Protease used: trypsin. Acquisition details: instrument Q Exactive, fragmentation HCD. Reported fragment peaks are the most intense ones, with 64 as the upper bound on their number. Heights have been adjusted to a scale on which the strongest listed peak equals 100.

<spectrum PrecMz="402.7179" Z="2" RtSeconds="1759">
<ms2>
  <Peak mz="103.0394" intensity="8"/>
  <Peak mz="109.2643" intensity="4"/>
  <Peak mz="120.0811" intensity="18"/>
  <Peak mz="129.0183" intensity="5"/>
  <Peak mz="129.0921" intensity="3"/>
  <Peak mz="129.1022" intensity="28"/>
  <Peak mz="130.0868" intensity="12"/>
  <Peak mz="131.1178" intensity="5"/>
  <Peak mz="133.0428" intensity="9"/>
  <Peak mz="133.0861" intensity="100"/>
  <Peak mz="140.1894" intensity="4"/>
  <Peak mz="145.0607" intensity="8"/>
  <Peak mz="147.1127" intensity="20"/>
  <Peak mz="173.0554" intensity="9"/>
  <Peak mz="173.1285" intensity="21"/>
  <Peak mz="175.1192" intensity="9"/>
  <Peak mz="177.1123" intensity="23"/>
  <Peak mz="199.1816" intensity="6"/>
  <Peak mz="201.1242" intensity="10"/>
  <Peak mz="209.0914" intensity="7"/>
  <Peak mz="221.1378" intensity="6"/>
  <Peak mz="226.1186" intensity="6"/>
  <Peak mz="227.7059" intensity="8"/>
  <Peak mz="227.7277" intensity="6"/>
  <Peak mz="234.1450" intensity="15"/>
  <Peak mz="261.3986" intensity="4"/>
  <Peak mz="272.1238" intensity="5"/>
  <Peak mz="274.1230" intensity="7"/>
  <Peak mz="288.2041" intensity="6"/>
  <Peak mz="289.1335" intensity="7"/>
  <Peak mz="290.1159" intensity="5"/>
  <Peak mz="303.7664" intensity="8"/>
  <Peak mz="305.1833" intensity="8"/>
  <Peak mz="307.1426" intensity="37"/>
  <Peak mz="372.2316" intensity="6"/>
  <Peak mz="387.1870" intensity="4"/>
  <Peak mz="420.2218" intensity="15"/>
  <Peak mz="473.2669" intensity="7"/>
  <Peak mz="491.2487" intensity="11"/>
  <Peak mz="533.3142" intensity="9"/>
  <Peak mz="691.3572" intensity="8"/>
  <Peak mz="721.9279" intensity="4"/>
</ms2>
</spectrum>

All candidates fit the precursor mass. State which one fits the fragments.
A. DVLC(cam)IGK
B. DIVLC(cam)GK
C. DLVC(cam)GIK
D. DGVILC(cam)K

It is D, DGVILC(cam)K. Match counts for b and y ions: 1 for A, 1 for B, 1 for C and 5 for D.

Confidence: 0.98
Fragment matches:
ion	m/z
y1-H2O	129.10
y1-NH3	130.09
Imm-C(cam)	133.04
a2	145.06
y1	147.11
b2	173.06
b3	272.12
y2-H2O	289.13
y2-NH3	290.12
y2	307.14
y4	533.31